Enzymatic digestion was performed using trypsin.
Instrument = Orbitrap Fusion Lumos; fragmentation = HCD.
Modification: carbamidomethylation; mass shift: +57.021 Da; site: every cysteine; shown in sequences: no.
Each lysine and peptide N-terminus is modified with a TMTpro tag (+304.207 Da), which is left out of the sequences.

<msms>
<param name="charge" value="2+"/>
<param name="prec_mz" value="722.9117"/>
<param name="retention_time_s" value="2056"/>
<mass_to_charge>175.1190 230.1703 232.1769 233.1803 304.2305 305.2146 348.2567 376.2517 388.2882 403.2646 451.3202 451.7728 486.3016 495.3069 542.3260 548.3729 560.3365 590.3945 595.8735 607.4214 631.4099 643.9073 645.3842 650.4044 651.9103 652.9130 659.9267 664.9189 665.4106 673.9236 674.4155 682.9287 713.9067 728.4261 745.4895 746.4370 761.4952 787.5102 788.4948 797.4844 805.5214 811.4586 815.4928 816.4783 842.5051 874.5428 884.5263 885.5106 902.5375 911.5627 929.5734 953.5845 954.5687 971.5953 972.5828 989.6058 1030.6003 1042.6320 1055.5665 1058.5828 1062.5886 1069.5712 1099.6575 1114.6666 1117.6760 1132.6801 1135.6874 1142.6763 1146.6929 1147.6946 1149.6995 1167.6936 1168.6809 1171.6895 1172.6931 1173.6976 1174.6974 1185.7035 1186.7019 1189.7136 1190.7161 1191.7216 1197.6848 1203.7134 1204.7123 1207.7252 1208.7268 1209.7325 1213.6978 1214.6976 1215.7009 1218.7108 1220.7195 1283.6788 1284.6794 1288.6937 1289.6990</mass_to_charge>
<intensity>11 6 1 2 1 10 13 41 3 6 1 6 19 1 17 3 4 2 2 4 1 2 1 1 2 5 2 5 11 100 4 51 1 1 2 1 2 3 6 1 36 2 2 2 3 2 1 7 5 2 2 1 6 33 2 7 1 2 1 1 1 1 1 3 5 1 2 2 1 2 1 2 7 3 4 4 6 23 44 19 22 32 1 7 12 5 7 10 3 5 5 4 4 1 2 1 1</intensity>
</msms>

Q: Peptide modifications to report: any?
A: Yes, as follows: phosphorylation on S3.

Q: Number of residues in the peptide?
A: Number of residues: 7.

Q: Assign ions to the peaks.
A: 175.1190 (y1), 305.2146 (intact tag), 348.2567 (a1), 376.2517 (b1), 403.2646 (y4^2), 486.3016 (y6-98^2), 542.3260 (b3-98), 590.3945 (y2-17), 607.4214 (y2), 631.4099 (int. PTK), 673.9236 (precursor-98^2), 713.9067 (precursor-18^2), 787.5102 (y4-18), 788.4948 (y4-17), 805.5214 (y4), 874.5428 (y5-98), 971.5953 (y6-98), 1069.5712 (y6)

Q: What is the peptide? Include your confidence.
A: {"APS[Phospho]PTKR": "99%"}

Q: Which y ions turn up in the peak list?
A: y1, y2, y4 and y6.

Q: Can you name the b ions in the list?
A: b1.